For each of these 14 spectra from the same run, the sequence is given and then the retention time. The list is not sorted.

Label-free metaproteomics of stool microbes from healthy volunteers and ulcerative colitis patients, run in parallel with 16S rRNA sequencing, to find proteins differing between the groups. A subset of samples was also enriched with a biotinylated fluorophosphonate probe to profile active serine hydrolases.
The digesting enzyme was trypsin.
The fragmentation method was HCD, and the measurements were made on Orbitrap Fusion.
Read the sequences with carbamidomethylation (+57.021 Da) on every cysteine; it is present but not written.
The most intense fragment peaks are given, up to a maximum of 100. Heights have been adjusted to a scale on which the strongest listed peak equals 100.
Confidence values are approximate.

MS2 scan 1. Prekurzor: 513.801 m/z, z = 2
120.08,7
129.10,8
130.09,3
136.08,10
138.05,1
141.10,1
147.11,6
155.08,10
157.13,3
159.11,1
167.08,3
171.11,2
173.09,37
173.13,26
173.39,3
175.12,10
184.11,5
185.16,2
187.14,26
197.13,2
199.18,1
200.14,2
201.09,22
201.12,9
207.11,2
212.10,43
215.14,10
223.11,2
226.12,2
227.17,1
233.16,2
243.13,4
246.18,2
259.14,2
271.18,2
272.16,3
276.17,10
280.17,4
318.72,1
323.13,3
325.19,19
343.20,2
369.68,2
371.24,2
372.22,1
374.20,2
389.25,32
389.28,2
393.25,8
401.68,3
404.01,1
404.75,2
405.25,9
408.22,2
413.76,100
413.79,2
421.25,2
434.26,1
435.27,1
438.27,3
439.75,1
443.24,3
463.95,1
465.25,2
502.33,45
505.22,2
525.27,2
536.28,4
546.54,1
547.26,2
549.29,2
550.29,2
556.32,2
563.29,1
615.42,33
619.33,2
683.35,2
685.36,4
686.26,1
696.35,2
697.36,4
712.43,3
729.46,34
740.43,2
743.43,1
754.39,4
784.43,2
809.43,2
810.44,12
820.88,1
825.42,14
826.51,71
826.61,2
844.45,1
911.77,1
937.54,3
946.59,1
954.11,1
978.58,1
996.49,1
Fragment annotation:
y7++: 413.76
y7: 826.51
y4: 502.33
internal-PN: 212.10
a2: 173.09
y6: 729.46
y5: 615.42
y3: 389.25
internal-LT-CO: 187.14
b2: 201.09
internal-PNI: 325.19
y1: 175.12
y2: 276.17
internal-LT: 215.14
y7-NH3++: 405.25
internal-PN-CO: 184.11
internal-PNIL: 438.27
y6-NH3: 712.43
b5: 525.27
internal-LT-H2O: 197.13
y3-H2O: 371.24
y2-NH3: 259.14
y7-H2O++: 404.75
internal-IL-CO: 199.18
internal-IL: 227.17
y3-NH3: 372.22
Candidate sequences:
* [+42.0106]-GTPNILLTR (secure, 99%)
Eluted at 72.6 min

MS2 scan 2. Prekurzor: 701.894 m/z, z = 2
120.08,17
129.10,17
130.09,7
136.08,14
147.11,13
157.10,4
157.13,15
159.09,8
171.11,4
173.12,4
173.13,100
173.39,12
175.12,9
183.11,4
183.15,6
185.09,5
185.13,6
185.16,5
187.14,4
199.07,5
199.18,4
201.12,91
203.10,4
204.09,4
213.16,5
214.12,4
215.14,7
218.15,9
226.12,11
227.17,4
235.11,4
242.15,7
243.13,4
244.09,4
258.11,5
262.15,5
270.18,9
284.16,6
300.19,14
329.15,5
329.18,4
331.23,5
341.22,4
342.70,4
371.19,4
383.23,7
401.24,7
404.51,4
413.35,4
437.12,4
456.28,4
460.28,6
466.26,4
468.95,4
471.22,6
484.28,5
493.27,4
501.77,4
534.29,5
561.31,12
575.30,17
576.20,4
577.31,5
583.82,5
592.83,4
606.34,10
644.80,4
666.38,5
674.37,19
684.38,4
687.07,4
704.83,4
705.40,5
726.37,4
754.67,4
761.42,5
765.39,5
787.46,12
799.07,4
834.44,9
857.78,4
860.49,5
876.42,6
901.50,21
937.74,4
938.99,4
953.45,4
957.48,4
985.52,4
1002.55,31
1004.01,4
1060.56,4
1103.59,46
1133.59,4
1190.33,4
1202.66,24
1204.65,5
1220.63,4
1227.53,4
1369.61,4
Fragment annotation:
a2: 173.13
b2: 201.12
y10: 1103.59
y9: 1002.55
y11: 1202.66
y8: 901.50
y6: 674.37
y5: 575.30
y1-H2O: 129.10
b3: 300.19
y1: 147.11
y7: 787.46
y2: 218.15
y1-NH3: 130.09
b4: 401.24
internal-EI-CO: 215.14
b4-H2O: 383.23
y4: 460.28
y3: 331.23
internal-TT-H2O: 185.09
b5-H2O: 484.28
internal-IV: 213.16
internal-IV-CO: 185.16
b2-H2O: 183.11
y11-H2O++: 592.83
internal-TT: 203.10
y9++: 501.77
y9-NH3: 985.52
internal-EI: 243.13
internal-TNL: 329.18
Candidate sequences:
* SIVTTNLVDEIAK (secure, 99%)
Looks chimeric with: AISEGIEVFGINR, charge 2, m/z 702.88; its peaks: y1 175.12, b2 185.13, y5 606.34, y6 705.40, y7 834.44, y10 1133.59, y11 1220.63
Eluted at 131.6 min

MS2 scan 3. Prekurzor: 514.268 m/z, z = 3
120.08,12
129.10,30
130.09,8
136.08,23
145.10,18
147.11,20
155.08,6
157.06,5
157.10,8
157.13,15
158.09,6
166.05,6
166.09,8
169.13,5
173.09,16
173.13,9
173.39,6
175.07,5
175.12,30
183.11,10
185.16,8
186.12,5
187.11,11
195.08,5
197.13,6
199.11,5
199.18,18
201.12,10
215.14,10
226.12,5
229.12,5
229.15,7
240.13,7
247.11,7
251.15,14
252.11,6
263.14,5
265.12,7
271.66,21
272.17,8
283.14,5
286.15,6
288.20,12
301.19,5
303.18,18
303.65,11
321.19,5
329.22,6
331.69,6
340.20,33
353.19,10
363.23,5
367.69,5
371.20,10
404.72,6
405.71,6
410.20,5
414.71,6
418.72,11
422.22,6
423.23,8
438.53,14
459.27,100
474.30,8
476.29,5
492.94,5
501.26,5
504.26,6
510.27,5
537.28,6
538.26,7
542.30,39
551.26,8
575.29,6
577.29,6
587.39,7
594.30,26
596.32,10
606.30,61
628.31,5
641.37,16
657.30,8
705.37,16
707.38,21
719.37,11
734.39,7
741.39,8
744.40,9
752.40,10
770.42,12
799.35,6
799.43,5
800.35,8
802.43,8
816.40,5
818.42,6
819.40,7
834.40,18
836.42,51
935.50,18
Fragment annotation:
y4: 459.27
y5: 606.30
b8: 836.42
y5-CH4SO: 542.30
internal-GV-CO: 129.10
y1: 175.12
b6: 594.30
b7: 707.38
y5-CH4SO++: 271.66
b9: 935.50
a2: 145.10
y2: 303.18
y6: 705.37
y6-CH4SO: 641.37
b2: 173.09
internal-LH: 251.15
y7-CH4SO: 770.42
b8++: 418.72
y5++: 303.65
y6++: 353.19
y11-CH4SO++: 596.32
internal-EV-CO: 201.12
b4: 423.23
internal-GV: 157.10
b8-NH3: 819.40
internal-VM[+15.9949]: 247.11
y2-NH3: 286.15
b5: 537.28
b8-H2O: 818.42
y1-NH3: 158.09
internal-HN: 252.11
internal-LHNG: 422.22
b2-H2O: 155.08
internal-EV: 229.12
y7-H2O: 816.40
y11++: 628.31
y6-CH4SO++: 321.19
precursor-CH4SO+++: 492.94
b8-NH3++: 410.20
Candidate sequences:
* TALHNGIEVM[+15.9949]GVQR (secure, 99%)
Eluted at 42.0 min

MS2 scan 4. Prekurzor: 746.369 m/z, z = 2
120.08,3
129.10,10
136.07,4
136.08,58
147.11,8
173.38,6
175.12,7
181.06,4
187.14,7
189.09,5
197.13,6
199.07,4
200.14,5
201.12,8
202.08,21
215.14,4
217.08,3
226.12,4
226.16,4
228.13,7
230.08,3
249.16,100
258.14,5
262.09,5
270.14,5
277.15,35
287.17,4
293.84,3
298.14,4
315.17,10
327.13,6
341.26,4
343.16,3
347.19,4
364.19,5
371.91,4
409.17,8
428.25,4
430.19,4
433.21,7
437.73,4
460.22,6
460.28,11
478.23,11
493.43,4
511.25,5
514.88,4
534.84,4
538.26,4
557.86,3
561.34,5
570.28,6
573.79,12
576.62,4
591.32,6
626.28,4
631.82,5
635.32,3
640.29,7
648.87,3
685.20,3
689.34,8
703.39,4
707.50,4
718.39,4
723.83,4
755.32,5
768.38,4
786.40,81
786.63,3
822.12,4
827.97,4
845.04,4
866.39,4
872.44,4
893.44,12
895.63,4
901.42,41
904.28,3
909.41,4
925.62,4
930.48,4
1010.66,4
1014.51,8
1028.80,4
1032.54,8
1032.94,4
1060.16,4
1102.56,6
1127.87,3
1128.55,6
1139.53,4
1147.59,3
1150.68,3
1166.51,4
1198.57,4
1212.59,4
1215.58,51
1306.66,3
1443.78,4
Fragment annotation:
a2: 249.16
y7: 786.40
Y immonium: 136.08
y11: 1215.58
y8: 901.42
b2: 277.15
internal-SN: 202.08
b4: 478.23
y4: 460.28
internal-ISN: 315.17
y1-H2O: 129.10
y6: 689.34
y9: 1014.51
internal-IS: 201.12
y1: 147.11
internal-NI: 228.13
internal-PNDLAE: 640.29
y10: 1128.55
internal-DPN: 327.13
b4-H2O: 460.22
b5: 591.32
internal-PNDLA: 511.25
y2-H2O: 258.14
internal-NI-CO: 200.14
b3: 364.19
y3: 347.19
y7-H2O: 768.38
internal-ISNI: 428.25
internal-SNID: 430.19
b11-H2O: 1198.57
internal-NID: 343.16
internal-ND: 230.08
Candidate sequences:
* YISNIDPNDLAEK (secure, 99%)
Eluted at 91.7 min

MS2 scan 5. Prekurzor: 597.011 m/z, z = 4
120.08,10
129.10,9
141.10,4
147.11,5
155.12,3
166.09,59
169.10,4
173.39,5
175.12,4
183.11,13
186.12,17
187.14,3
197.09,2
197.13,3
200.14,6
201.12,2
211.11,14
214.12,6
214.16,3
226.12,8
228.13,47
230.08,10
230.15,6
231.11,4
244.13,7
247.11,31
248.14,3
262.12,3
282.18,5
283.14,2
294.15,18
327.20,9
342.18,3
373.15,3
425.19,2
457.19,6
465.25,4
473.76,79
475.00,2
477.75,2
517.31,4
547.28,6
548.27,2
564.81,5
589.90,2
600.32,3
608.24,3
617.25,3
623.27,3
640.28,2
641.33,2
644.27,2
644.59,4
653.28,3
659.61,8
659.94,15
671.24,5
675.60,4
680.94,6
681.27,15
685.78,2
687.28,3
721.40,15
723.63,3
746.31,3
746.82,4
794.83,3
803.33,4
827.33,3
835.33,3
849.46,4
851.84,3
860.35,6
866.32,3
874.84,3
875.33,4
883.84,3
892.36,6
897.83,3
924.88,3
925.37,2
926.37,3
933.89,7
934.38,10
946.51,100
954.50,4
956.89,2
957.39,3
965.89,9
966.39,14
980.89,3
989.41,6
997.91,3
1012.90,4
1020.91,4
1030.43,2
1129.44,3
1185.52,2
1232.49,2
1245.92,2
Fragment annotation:
b2: 228.13
y2: 294.15
b17+++ isotope: 659.94
y16++ isotope: 966.39
b2-NH3: 211.11
y16-CH4SO++ isotope: 934.38
F immonium: 120.08
y16++: 965.89
y1-H2O: 129.10
b3: 327.20
b17+++: 659.61
y16-CH4SO++: 933.89
y15-CH4SO++: 860.35
y7++: 457.19
y15++: 892.36
a2: 200.14
y2-CH4SO: 230.15
y5: 671.24
y1: 147.11
y14-CH4SO++: 803.33
y17-H2O++: 1020.91
internal-NVQ: 342.18
y15-NH3++: 883.84
y16-NH3++: 957.39
y14++: 835.33
y10-NH3++: 608.24
y16-H2O++: 956.89
y16+++: 644.27
y10: 1232.49
y7-CH4SO++: 425.19
Candidate sequences:
* INVQFNNGEHGFDNKDM[+15.9949]DM[+15.9949]K (secure, 99%)
Looks chimeric with: VM[+15.9949]PQGFGATIR, charge 2, m/z 596.81; its peaks: y1 175.12, b2 247.11, y5 517.31, y7 721.40, y8 849.46, y9 946.51
Eluted at 59.6 min

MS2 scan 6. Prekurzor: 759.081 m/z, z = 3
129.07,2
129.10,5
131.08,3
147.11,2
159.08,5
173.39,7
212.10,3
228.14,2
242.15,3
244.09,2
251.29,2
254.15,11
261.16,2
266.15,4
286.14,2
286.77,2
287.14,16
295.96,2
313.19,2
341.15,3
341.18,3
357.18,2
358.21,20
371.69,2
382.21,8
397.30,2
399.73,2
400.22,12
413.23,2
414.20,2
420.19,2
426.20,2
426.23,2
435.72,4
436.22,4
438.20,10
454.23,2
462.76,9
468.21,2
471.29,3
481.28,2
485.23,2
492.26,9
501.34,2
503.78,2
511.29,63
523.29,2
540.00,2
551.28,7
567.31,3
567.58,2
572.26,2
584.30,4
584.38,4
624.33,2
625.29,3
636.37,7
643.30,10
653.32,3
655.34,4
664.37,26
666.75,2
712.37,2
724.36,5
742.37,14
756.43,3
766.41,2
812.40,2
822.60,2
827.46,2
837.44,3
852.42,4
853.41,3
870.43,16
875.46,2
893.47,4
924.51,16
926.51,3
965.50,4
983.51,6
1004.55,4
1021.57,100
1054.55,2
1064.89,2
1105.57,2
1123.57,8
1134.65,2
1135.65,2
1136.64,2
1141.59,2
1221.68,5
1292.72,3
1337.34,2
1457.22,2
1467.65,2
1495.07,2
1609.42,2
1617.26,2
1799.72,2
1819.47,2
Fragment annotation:
y10: 1021.57
y10++: 511.29
y3: 358.21
y9: 924.51
b3: 287.14
b9: 870.43
b8: 742.37
b4: 400.22
internal-PPAGD: 438.20
b7: 643.30
y9++: 462.76
b4-H2O: 382.21
b12-H2O: 1123.57
internal-PPAGDI: 551.28
b10: 983.51
b8-H2O: 724.36
b2: 159.08
y12: 1221.68
y1-H2O: 129.10
y5: 584.38
b9-H2O: 852.42
b10-H2O: 965.50
internal-PPA: 266.15
y3-NH3: 341.18
y2++: 131.08
y4: 471.29
y7: 756.43
b7-H2O: 625.29
internal-QL: 242.15
internal-PAGD: 341.15
y13: 1292.72
internal-PAGDIL: 567.31
internal-PN: 212.10
b9-NH3: 853.41
internal-PAGDI: 454.23
b12: 1141.59
y1: 147.11
y8: 827.46
internal-VQ: 228.14
b6: 572.26
internal-AQL: 313.19
internal-QLGD: 414.20
y2: 261.16
y11 2nd isotope: 1136.64
y11 isotope: 1135.65
internal-AG: 129.07
b11: 1054.55
internal-LGDA: 357.18
internal-LGD: 286.14
y11: 1134.65
internal-GDA: 244.09
Candidate sequences:
* SAQLGDAVQLASLPPAGDILPNK (secure, 99%)
Eluted at 170.8 min

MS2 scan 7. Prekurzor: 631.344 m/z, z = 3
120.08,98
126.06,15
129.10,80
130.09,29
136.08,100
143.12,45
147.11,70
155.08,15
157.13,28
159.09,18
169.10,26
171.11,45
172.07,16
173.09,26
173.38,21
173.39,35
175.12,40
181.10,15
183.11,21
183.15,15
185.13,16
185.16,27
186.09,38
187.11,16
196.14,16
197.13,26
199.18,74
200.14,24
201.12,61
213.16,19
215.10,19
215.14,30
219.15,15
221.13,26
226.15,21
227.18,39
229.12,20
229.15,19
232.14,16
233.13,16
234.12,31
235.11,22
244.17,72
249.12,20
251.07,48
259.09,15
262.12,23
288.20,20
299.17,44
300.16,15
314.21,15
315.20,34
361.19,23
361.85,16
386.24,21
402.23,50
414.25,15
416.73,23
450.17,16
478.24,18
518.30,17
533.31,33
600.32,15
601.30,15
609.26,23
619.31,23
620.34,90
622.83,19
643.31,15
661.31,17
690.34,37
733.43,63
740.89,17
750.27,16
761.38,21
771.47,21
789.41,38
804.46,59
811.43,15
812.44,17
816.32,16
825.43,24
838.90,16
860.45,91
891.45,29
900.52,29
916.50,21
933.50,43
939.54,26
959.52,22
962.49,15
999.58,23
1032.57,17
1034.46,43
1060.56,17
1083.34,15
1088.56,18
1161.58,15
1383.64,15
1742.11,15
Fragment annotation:
F immonium: 120.08
b8: 860.45
y6: 620.34
y1-H2O: 129.10
y2: 244.17
y1: 147.11
y7: 733.43
y8: 804.46
b2: 171.11
a2: 143.12
y9: 933.50
b7: 789.41
b6: 690.34
y3: 315.20
y5: 533.31
y1-NH3: 130.09
b9: 959.52
y2-H2O: 226.15
y4: 386.24
b10: 1088.56
y10: 1032.57
b3: 300.16
Candidate sequences:
* VAEDKFVAVEALSFAAPK (secure, 99%)
Eluted at 150.0 min

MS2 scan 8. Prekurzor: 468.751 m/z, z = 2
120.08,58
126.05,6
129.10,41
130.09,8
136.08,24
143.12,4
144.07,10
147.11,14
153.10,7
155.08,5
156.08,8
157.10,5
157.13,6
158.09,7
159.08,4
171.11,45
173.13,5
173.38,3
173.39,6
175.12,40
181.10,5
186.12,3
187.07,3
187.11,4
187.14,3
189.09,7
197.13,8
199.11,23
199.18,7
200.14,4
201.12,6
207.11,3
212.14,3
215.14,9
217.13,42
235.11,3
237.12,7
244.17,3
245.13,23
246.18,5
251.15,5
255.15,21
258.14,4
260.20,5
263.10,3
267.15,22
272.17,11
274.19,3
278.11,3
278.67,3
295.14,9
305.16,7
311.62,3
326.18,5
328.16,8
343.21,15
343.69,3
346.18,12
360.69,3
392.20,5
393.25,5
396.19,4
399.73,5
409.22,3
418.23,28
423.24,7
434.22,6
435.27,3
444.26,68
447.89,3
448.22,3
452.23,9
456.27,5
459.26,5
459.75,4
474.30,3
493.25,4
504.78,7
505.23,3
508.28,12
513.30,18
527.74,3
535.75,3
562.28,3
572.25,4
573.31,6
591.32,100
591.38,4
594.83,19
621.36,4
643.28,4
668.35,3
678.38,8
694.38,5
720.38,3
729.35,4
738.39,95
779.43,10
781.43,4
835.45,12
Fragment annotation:
y5: 591.32
y6: 738.39
y4: 444.26
F immonium: 120.08
a2: 171.11
internal-PF-CO: 217.13
y1: 175.12
y7++: 418.23
b2: 199.11
internal-PF: 245.13
internal-FF-CO: 267.15
y2-NH3: 255.15
y3: 343.21
y7: 835.45
b3: 346.18
y2: 272.17
internal-FF: 295.14
b3-H2O: 328.16
y1-NH3: 158.09
y5-H2O: 573.31
internal-PFF: 392.20
y3-NH3: 326.18
b2-H2O: 181.10
internal-FFT: 396.19
b4: 493.25
y6-H2O: 720.38
y6-H2O++: 360.69
y7-H2O++: 409.22
Candidate sequences:
* TPFFTAPR (secure, 99%)
Eluted at 73.4 min

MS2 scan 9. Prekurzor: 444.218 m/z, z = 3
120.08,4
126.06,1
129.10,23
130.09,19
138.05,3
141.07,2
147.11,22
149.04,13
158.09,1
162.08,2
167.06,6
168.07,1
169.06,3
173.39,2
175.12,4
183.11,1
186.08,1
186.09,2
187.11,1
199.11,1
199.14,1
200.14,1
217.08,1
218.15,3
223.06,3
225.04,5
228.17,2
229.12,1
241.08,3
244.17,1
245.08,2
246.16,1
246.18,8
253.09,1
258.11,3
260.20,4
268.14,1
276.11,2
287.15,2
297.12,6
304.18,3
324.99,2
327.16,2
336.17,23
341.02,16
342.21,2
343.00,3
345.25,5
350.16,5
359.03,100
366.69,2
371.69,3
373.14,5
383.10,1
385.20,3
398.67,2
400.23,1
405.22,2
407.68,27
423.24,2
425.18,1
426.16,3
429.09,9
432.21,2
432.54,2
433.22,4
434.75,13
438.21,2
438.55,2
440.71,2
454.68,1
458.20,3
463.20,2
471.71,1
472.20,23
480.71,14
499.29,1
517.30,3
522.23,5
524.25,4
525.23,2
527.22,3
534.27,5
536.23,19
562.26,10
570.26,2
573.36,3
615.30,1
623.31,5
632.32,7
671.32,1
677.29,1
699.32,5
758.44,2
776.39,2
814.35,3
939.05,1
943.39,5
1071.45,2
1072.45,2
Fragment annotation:
b6++: 407.68
y1-H2O: 129.10
b7++: 472.20
y1: 147.11
b8++: 536.23
y1-NH3: 130.09
b4: 562.26
y5: 632.32
b5++: 350.16
internal-DEQ: 373.14
b5: 699.32
a4: 534.27
b7: 943.39
F immonium: 120.08
y2: 260.20
b3: 433.22
b6: 814.35
b8-H2O++: 527.22
y6++: 385.20
y4: 517.30
b2: 304.18
b7-H2O++: 463.20
b2-NH3: 287.15
b8 isotope: 1072.45
b8: 1071.45
precursor-NH3+++: 438.55
precursor-H2O+++: 438.21
a3: 405.22
y7-H2O++: 440.71
b6-H2O++: 398.67
y4-H2O: 499.29
a5: 671.32
y5-NH3: 615.30
Candidate sequences:
* FREEHDEQIK (secure, 99%)
Eluted at 8.5 min

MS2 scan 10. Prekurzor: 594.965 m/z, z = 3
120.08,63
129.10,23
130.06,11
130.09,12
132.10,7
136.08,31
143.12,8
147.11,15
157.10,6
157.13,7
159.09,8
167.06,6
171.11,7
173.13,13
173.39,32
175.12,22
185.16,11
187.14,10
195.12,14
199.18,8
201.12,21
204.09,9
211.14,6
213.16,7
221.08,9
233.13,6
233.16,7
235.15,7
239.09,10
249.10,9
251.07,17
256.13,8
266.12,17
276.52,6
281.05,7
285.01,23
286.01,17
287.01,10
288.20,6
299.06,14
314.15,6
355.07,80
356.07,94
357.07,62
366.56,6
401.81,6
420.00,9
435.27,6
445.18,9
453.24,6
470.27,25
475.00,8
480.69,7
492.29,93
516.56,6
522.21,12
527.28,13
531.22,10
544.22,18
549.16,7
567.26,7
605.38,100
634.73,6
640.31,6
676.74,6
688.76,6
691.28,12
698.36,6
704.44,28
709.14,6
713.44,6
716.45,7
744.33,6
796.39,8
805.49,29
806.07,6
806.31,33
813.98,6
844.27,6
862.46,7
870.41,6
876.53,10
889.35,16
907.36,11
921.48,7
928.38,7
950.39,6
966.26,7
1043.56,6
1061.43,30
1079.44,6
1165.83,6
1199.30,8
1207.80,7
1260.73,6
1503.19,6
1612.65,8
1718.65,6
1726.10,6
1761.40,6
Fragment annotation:
y5: 605.38
y4: 492.29
F immonium: 120.08
b6: 806.31
Y immonium: 136.08
b9-H2O: 1061.43
y7: 805.49
y6: 704.44
y1: 175.12
b4: 544.22
b2: 266.12
b7-H2O: 889.35
b5: 691.28
b7: 907.36
y8: 876.53
b9-H2O++: 531.22
b7-H2O++: 445.18
b2-NH3: 249.10
b8-H2O++: 480.69
b9: 1079.44
y2: 288.20
y3: 435.27
Candidate sequences:
* HQYDFDTATVLGFLR (secure, 99%)
Eluted at 178.3 min

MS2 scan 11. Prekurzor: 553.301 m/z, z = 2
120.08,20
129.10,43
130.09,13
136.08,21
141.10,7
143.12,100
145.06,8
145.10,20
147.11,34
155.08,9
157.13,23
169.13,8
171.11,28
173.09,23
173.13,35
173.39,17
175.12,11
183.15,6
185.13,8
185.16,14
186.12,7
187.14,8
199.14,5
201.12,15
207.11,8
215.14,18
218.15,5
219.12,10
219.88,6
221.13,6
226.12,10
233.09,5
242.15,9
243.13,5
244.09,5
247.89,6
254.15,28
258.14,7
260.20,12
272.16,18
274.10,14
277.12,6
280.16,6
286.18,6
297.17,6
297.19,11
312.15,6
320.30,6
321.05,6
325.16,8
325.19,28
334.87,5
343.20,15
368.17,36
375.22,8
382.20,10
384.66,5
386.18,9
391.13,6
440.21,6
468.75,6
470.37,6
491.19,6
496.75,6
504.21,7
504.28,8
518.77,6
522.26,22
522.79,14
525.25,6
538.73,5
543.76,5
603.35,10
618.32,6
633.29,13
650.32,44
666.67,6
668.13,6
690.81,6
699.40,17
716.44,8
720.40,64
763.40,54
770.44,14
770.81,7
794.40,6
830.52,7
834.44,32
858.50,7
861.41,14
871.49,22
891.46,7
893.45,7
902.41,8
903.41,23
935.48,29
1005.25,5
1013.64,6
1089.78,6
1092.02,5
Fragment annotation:
a2: 143.12
y6: 763.40
y5: 650.32
y1-H2O: 129.10
y1: 147.11
y7: 834.44
y8: 935.48
b4-H2O: 325.19
b2: 171.11
b3-H2O: 254.15
y8-CH4SO: 871.49
y4: 522.26
b3: 272.16
y6-CH4SO: 699.40
b4: 343.20
y7-CH4SO: 770.44
y1-NH3: 130.09
y5-NH3: 633.29
y2: 260.20
y6++: 382.20
y3: 375.22
internal-IQM[+15.9949]D: 504.21
internal-QM[+15.9949]D: 391.13
internal-ITA: 286.18
Candidate sequences:
* GITAIQM[+15.9949]DIK (secure, 98%)
Eluted at 62.5 min

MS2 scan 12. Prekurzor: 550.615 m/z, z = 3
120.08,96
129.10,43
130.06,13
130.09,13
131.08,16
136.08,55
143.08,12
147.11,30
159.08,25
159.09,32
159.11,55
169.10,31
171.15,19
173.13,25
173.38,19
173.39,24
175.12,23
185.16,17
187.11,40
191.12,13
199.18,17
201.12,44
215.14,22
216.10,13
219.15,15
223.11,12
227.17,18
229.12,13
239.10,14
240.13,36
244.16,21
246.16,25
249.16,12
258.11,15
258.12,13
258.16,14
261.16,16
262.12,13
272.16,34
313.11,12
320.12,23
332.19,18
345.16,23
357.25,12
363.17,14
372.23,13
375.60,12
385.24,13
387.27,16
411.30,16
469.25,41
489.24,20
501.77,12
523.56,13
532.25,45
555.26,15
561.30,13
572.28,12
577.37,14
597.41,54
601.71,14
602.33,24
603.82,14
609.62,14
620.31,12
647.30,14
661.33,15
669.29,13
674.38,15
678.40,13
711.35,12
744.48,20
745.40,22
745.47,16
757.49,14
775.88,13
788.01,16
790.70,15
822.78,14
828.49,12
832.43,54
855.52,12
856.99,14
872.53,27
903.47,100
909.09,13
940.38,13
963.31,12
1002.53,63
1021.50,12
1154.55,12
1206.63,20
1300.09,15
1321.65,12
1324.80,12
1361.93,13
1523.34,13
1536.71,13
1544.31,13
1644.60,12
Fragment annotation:
y9: 903.47
F immonium: 120.08
y10: 1002.53
Y immonium: 136.08
a2: 159.11
y8: 832.43
y1-H2O: 129.10
y5: 469.25
b2: 187.11
b3-H2O: 240.13
b2-H2O: 169.10
y1: 147.11
internal-DGF: 320.12
y7: 745.40
y12: 1206.63
y4: 332.19
y3: 261.16
y3++: 131.08
y13++: 661.33
internal-AAD: 258.11
y12++: 603.82
y16++: 775.88
y1-NH3: 130.09
y13: 1321.65
y10++: 501.77
Candidate sequences:
* VSAADGFVASYIHAGGK (secure, 99%)
Eluted at 113.7 min

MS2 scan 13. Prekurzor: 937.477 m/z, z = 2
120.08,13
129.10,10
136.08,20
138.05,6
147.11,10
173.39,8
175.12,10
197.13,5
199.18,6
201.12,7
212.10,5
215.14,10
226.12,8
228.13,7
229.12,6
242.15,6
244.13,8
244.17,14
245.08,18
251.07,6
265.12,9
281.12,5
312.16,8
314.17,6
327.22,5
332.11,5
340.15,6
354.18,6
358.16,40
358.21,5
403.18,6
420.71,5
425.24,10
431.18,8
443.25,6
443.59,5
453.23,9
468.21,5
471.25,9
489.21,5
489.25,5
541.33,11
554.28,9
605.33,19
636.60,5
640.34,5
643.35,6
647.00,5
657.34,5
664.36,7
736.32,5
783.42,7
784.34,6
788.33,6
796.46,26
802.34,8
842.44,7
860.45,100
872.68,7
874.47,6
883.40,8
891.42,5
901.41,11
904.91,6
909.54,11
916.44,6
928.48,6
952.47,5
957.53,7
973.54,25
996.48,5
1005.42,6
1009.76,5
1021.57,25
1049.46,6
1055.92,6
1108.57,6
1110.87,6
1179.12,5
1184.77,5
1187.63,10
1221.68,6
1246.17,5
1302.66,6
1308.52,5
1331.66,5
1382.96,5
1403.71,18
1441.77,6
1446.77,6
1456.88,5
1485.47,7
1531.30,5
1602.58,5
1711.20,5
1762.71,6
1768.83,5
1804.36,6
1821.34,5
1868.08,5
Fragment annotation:
y8: 860.45
b3: 358.16
y8-CH4SO: 796.46
y9: 973.54
y5: 605.33
b2: 245.08
y13: 1403.71
b8: 901.41
y5-CH4SO: 541.33
y9-CH4SO: 909.54
y1-H2O: 129.10
y1: 147.11
internal-DVLP: 425.24
y11: 1187.63
b4-H2O: 453.23
b4: 471.25
b5-H2O: 554.28
b8-H2O: 883.40
b7: 802.34
internal-TDDV: 431.18
y8-H2O: 842.44
y12: 1302.66
b7-H2O: 784.34
a4: 443.25
b3-H2O: 340.15
internal-TDD: 332.11
b9-H2O: 996.48
Candidate sequences:
* EDLITDDVLPGTPTM[+15.9949]LK (secure, 99%)
Eluted at 147.8 min

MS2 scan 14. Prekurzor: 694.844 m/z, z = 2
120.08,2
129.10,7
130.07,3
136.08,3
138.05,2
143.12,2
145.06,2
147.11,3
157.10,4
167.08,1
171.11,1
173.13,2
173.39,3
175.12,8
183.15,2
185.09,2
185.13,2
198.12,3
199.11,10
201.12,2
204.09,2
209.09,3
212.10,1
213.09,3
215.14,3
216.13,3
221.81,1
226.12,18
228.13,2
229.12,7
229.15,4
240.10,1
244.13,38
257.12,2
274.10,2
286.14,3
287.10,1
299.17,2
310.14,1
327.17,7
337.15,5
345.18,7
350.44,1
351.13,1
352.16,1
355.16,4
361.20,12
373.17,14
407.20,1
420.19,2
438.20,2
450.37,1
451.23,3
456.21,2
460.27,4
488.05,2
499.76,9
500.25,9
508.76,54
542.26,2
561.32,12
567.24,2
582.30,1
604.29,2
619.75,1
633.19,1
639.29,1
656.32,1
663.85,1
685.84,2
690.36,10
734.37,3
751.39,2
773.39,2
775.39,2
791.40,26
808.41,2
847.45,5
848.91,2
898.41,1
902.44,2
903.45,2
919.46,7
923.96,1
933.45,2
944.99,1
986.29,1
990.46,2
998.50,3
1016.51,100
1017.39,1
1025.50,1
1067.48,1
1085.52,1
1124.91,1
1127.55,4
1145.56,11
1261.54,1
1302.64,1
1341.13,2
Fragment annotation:
y8: 1016.51
y8++: 508.76
b3: 244.13
y6: 791.40
b3-H2O: 226.12
b4: 373.17
y4: 561.32
y2: 361.20
y9: 1145.56
y5: 690.36
y8-NH3++: 500.25
y8-H2O++: 499.76
y1: 175.12
internal-GV-CO: 129.10
internal-VE: 229.12
a4: 345.18
y7: 919.46
internal-PQT: 327.17
b4-H2O: 355.16
y3: 460.27
internal-GV: 157.10
y9-H2O: 1127.55
y7-H2O++: 451.23
y8-H2O: 998.50
internal-GVE: 286.14
a3: 216.13
b2: 145.06
internal-EPQT: 456.21
internal-TV-CO: 173.13
y6-H2O: 773.39
precursor-H2O++: 685.84
y7-NH3: 902.44
internal-TV: 201.12
internal-PQTETV: 656.32
Candidate sequences:
* SGVEPQTETVWR (secure, 99%)
Eluted at 71.7 min